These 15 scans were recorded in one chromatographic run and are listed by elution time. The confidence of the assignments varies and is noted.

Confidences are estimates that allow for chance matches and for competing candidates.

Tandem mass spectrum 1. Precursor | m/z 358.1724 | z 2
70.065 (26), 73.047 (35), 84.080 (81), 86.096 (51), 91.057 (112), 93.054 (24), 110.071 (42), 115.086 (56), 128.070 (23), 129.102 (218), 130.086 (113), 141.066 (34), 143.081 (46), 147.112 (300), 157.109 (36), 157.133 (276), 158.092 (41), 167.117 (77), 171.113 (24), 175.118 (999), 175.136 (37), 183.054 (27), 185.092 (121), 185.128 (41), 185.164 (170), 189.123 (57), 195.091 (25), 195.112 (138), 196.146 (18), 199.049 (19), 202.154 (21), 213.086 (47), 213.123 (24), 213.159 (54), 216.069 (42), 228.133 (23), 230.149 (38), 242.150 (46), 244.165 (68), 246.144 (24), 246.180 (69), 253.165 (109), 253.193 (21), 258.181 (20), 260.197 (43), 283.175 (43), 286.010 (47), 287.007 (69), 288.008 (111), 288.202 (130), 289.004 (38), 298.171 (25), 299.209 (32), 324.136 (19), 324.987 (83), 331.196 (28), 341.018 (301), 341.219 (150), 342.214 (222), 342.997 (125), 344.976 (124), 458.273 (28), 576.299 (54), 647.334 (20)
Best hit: no reliable match

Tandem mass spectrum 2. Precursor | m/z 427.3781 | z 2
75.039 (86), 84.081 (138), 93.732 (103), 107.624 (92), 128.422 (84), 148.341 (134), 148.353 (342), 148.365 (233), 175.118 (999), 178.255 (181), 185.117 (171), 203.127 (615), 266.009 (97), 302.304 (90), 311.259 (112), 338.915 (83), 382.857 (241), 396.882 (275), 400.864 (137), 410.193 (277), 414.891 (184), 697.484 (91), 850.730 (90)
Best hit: no reliable match

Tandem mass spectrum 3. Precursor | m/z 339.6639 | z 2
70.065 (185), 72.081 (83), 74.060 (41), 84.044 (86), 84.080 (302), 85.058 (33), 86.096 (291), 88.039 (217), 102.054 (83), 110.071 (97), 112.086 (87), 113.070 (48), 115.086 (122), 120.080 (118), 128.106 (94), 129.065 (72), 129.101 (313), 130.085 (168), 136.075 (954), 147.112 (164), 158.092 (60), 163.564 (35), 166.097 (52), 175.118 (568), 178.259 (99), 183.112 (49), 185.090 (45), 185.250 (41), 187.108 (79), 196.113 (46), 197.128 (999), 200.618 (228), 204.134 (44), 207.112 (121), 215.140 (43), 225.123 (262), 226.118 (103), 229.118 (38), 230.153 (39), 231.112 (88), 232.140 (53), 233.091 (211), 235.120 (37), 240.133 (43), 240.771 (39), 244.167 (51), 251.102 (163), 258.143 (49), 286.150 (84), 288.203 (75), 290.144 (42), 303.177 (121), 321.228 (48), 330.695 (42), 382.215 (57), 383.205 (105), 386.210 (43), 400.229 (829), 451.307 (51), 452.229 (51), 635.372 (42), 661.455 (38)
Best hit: not identified

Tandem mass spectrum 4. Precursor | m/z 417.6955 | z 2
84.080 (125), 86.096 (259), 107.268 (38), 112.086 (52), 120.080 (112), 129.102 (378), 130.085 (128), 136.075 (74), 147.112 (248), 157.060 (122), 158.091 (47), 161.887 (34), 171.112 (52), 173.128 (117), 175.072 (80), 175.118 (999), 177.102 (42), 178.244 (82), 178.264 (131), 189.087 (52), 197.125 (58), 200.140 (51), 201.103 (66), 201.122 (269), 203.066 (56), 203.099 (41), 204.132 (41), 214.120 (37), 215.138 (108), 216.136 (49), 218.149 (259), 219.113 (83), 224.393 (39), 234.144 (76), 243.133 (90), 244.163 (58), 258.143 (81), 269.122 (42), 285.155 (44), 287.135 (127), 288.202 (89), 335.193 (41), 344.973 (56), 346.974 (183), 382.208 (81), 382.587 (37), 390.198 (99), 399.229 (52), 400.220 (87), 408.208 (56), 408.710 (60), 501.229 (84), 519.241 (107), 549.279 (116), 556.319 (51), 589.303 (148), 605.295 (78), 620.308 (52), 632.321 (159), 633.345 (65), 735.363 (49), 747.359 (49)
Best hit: SDLENEK
Confidence: probable
Precursor error: -0.3 ppm
Bond coverage: 5 of 6
Ion assignments:
84.080 125 imm(K-NH3)
86.096 259 imm(L/I)
107.268 38 unassigned
112.086 52 unassigned
120.080 112 unassigned
129.102 378 y1-H2O
130.085 128 y1-NH3
136.075 74 unassigned
147.112 248 y1
157.060 122 unassigned
158.091 47 unassigned
161.887 34 unassigned
171.112 52 unassigned
173.128 117 unassigned
175.072 80 a2
175.118 999 unassigned
177.102 42 unassigned
178.244 82 unassigned
178.264 131 unassigned
189.087 52 unassigned
197.125 58 unassigned
200.140 51 unassigned
201.103 66 unassigned
201.122 269 unassigned
203.066 56 b2
203.099 41 unassigned
204.132 41 unassigned
214.120 37 unassigned
215.138 108 unassigned
216.136 49 unassigned
218.149 259 unassigned
219.113 83 unassigned
224.393 39 unassigned
234.144 76 unassigned
243.133 90 unassigned
244.163 58 unassigned
258.143 81 y2-H2O
269.122 42 unassigned
285.155 44 unassigned
287.135 127 unassigned
288.202 89 unassigned
335.193 41 unassigned
344.973 56 unassigned
346.974 183 unassigned
382.208 81 unassigned
382.587 37 unassigned
390.198 99 y3
399.229 52 unassigned
400.220 87 unassigned
408.208 56 unassigned
408.710 60 unassigned
501.229 84 y4-H2O
519.241 107 y4
549.279 116 unassigned
556.319 51 unassigned
589.303 148 unassigned
605.295 78 unassigned
620.308 52 unassigned
632.321 159 y5
633.345 65 unassigned
735.363 49 unassigned
747.359 49 y6

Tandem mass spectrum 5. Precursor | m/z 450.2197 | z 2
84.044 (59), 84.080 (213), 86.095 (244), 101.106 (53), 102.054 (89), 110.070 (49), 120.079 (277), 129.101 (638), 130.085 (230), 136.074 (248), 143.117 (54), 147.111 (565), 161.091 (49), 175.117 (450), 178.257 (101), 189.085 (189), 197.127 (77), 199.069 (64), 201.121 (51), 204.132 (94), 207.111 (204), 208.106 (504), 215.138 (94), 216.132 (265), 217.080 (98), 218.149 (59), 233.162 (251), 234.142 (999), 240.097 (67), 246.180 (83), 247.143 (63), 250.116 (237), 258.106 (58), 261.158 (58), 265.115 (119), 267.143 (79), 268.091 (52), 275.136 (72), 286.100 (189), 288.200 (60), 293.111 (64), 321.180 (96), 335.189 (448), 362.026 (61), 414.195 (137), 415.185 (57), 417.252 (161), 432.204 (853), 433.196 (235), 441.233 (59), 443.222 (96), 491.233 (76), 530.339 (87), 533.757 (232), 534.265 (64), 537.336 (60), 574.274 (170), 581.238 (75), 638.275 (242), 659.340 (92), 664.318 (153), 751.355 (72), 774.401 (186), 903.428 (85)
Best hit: not identified

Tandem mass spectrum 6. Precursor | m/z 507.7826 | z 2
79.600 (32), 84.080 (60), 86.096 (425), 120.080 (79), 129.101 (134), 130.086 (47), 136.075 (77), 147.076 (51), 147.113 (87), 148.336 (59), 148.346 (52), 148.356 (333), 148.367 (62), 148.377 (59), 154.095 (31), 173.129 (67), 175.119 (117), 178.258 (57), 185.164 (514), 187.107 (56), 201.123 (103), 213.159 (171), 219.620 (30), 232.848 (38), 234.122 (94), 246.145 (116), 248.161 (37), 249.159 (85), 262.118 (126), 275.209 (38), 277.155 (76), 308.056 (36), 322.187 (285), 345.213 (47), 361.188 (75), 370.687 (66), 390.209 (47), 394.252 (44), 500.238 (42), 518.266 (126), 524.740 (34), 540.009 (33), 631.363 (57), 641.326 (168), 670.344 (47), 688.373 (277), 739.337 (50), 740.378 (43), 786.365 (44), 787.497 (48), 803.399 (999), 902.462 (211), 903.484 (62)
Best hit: unassigned

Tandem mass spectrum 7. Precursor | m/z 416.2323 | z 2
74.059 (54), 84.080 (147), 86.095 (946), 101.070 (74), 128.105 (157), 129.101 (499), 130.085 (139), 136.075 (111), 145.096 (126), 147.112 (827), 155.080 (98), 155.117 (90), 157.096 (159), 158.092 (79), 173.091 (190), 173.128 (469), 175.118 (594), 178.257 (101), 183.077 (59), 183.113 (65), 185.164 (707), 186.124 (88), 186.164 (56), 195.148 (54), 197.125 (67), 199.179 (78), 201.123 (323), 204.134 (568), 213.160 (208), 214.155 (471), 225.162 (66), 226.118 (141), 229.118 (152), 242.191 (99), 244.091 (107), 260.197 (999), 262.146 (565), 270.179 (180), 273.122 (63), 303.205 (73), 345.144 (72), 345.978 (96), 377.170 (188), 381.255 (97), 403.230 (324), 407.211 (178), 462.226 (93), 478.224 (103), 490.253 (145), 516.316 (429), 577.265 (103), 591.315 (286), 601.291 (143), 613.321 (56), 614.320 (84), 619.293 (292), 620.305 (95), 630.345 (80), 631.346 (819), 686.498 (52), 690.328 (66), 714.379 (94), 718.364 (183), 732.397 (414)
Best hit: unknown

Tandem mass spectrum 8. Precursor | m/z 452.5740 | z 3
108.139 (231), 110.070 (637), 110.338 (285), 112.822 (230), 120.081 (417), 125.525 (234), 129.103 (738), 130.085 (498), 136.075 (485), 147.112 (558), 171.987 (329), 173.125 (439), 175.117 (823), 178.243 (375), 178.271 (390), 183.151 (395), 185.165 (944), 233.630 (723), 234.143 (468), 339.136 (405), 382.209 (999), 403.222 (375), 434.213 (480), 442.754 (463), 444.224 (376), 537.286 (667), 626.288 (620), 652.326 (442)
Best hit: no confident match

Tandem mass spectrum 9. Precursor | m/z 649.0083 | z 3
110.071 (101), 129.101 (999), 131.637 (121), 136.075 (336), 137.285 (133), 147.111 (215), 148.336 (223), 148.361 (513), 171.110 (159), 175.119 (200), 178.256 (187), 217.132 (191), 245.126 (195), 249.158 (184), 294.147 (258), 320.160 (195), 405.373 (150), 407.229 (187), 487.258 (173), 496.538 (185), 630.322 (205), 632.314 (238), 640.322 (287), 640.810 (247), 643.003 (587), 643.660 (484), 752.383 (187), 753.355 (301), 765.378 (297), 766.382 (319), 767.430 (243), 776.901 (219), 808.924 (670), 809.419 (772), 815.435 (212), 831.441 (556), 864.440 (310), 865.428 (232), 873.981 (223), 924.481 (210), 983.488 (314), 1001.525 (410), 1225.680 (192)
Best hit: EAKPFLEEGISSHLIM[Oxidation]K
Confidence: probable
Precursor error: +0.2 ppm
Bond coverage: 7 of 16
Ion assignments:
110.071 101 imm(H)
129.101 999 y1-H2O
131.637 121 unassigned
136.075 336 unassigned
137.285 133 unassigned
147.111 215 y1
148.336 223 unassigned
148.361 513 unassigned
171.110 159 unassigned
175.119 200 unassigned
178.256 187 unassigned
217.132 191 unassigned
245.126 195 unassigned
249.158 184 unassigned
294.147 258 y2
320.160 195 unassigned
405.373 150 unassigned
407.229 187 y3
487.258 173 internal PFLE
496.538 185 unassigned
630.322 205 y11^2
632.314 238 unassigned
640.322 287 unassigned
640.810 247 unassigned
643.003 587 parent-H2O^3
643.660 484 unassigned
752.383 187 unassigned
753.355 301 unassigned
765.378 297 unassigned
766.382 319 unassigned
767.430 243 unassigned
776.901 219 unassigned
808.924 670 y14^2
809.419 772 y14^2 iso1
815.435 212 b7
831.441 556 y7
864.440 310 y15-NH3^2
865.428 232 unassigned
873.981 223 unassigned
924.481 210 unassigned
983.488 314 b9-H2O
1001.525 410 unassigned
1225.680 192 unassigned

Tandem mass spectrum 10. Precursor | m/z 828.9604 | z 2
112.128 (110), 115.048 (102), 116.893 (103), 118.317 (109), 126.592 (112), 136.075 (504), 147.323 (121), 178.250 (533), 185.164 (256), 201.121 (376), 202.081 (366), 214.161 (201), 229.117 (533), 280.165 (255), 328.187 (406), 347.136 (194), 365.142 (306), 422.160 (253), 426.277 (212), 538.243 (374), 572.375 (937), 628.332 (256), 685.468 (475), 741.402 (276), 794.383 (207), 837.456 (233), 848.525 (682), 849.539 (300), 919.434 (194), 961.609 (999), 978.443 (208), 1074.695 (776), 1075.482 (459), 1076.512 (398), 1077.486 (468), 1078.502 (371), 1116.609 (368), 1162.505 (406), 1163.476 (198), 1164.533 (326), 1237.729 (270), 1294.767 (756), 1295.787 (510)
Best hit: unassigned

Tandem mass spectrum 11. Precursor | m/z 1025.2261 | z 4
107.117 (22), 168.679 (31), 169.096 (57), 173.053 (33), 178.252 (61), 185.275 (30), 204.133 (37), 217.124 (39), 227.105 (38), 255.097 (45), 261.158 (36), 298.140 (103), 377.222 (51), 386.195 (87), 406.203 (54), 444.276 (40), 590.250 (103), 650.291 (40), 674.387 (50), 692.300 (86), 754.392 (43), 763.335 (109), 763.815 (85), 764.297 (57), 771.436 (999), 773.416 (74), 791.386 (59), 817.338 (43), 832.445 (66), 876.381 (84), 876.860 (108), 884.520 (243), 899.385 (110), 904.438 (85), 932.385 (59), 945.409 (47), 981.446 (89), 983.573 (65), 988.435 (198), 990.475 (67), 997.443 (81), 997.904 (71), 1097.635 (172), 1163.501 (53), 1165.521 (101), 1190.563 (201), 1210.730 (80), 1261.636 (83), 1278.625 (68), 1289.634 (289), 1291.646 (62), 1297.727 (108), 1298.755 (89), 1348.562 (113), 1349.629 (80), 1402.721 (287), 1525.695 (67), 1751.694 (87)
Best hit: [+42.0106]-TEILPHVNDEVLPAEYELNQPEPEHC[+71.0371]PGPESDMAGK
Confidence: probable
Ion assignments:
107.117 22 unassigned
168.679 31 unassigned
169.096 57 unassigned
173.053 33 unassigned
178.252 61 unassigned
185.275 30 unassigned
204.133 37 y2
217.124 39 unassigned
227.105 38 unassigned
255.097 45 b2-H2O
261.158 36 unassigned
298.140 103 internal PAE
377.222 51 unassigned
386.195 87 b3
406.203 54 unassigned
444.276 40 unassigned
590.250 103 y6-H2O
650.291 40 unassigned
674.387 50 unassigned
692.300 86 internal PHVNDE
754.392 43 unassigned
763.335 109 y14^2
763.815 85 unassigned
764.297 57 internal PEPEHC[+71.0371]
771.436 999 unassigned
773.416 74 unassigned
791.386 59 unassigned
817.338 43 y8-NH3
832.445 66 b7
876.381 84 y16^2
876.860 108 unassigned
884.520 243 unassigned
899.385 110 y24^3
904.438 85 unassigned
932.385 59 unassigned
945.409 47 unassigned
981.446 89 unassigned
983.573 65 unassigned
988.435 198 y10
990.475 67 unassigned
997.443 81 unassigned
997.904 71 unassigned
1097.635 172 unassigned
1163.501 53 unassigned
1165.521 101 unassigned
1190.563 201 b10
1210.730 80 unassigned
1261.636 83 a11
1278.625 68 b22-NH3^2
1289.634 289 b11
1291.646 62 unassigned
1297.727 108 unassigned
1298.755 89 unassigned
1348.562 113 y24^2
1349.629 80 unassigned
1402.721 287 b12
1525.695 67 unassigned
1751.694 87 unassigned

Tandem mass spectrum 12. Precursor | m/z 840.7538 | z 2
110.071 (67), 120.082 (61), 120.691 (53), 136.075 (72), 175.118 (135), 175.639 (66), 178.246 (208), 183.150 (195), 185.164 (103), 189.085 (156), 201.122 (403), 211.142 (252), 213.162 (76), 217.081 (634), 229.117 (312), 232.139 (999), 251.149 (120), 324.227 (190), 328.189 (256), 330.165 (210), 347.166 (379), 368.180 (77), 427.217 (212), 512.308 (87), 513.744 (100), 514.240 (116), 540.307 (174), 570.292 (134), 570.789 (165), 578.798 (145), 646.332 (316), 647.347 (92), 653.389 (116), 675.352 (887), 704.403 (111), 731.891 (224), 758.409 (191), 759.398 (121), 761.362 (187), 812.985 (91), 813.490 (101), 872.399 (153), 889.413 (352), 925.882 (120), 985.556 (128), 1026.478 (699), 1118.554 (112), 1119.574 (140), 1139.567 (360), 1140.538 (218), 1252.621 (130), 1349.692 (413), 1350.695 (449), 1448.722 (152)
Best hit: no peptide assigned

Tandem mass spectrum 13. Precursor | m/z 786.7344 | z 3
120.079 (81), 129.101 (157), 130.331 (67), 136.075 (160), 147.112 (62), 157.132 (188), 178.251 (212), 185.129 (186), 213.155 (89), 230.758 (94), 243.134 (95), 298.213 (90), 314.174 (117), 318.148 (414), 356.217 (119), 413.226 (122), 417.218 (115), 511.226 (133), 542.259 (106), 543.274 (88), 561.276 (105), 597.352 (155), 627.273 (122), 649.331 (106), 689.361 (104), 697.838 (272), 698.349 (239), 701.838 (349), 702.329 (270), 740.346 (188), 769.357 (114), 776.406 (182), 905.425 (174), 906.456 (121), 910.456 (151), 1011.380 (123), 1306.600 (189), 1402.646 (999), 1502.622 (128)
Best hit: LAIELGIM[Oxidation]VPGEDVESYIHEK
Confidence: probable
Precursor error: -0.5 ppm
Bond coverage: 8 of 20
Ion assignments:
120.079 81 unassigned
129.101 157 y1-H2O
130.331 67 unassigned
136.075 160 imm(Y)
147.112 62 y1
157.132 188 a2
178.251 212 unassigned
185.129 186 b2
213.155 89 unassigned
230.758 94 unassigned
243.134 95 unassigned
298.213 90 b3
314.174 117 unassigned
318.148 414 internal GIM[Oxidation]
356.217 119 internal IEL
413.226 122 unassigned
417.218 115 internal GIM[Oxidation]V
511.226 133 unassigned
542.259 106 unassigned
543.274 88 unassigned
561.276 105 unassigned
597.352 155 b6
627.273 122 unassigned
649.331 106 unassigned
689.361 104 y5
697.838 272 unassigned
698.349 239 unassigned
701.838 349 y12^2
702.329 270 unassigned
740.346 188 unassigned
769.357 114 unassigned
776.406 182 y6
905.425 174 y7
906.456 121 unassigned
910.456 151 unassigned
1011.380 123 unassigned
1306.600 189 unassigned
1402.646 999 y12
1502.622 128 unassigned

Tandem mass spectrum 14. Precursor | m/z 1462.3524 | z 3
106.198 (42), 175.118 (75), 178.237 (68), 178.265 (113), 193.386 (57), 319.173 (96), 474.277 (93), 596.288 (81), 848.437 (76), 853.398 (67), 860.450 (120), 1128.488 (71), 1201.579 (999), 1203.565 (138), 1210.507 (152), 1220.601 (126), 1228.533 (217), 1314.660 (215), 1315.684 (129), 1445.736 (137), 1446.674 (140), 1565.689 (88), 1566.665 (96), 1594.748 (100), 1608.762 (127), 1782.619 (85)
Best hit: ETVHESNSGWTPVYVTDNLATM[Oxidation]SIQYMLPEDDSAIIWR
Confidence: uncertain
Ion assignments:
106.198 42 unassigned
175.118 75 y1
178.237 68 unassigned
178.265 113 unassigned
193.386 57 unassigned
319.173 96 unassigned
474.277 93 y3
596.288 81 unassigned
848.437 76 unassigned
853.398 67 unassigned
860.450 120 y7
1128.488 71 unassigned
1201.579 999 y10
1203.565 138 unassigned
1210.507 152 b11-H2O
1220.601 126 unassigned
1228.533 217 b11
1314.660 215 y11
1315.684 129 unassigned
1445.736 137 unassigned
1446.674 140 unassigned
1565.689 88 unassigned
1566.665 96 unassigned
1594.748 100 unassigned
1608.762 127 y13
1782.619 85 unassigned

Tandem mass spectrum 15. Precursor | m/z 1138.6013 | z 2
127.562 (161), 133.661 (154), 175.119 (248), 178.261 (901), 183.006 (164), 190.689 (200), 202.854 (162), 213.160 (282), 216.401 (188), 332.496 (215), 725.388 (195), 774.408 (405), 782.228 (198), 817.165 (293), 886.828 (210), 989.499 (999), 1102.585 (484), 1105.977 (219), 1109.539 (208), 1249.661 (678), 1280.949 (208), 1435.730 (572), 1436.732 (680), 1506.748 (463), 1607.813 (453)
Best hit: VLLDDLTAWFISQGSENVIR
Confidence: probable
Precursor error: +1.4 ppm
Bond coverage: 8 of 19
Ion assignments:
127.562 161 unassigned
133.661 154 unassigned
175.119 248 y1
178.261 901 unassigned
183.006 164 unassigned
190.689 200 unassigned
202.854 162 unassigned
213.160 282 b2
216.401 188 unassigned
332.496 215 unassigned
725.388 195 unassigned
774.408 405 y7
782.228 198 unassigned
817.165 293 unassigned
886.828 210 unassigned
989.499 999 y9
1102.585 484 y10
1105.977 219 unassigned
1109.539 208 unassigned
1249.661 678 y11
1280.949 208 unassigned
1435.730 572 y12
1436.732 680 y12 iso1
1506.748 463 unassigned
1607.813 453 y14

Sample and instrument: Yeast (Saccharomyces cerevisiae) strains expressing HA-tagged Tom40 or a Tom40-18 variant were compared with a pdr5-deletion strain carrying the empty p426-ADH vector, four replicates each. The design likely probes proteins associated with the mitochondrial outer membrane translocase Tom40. Cleaved with trypsin. The technique used to fragment the peptides was HCD.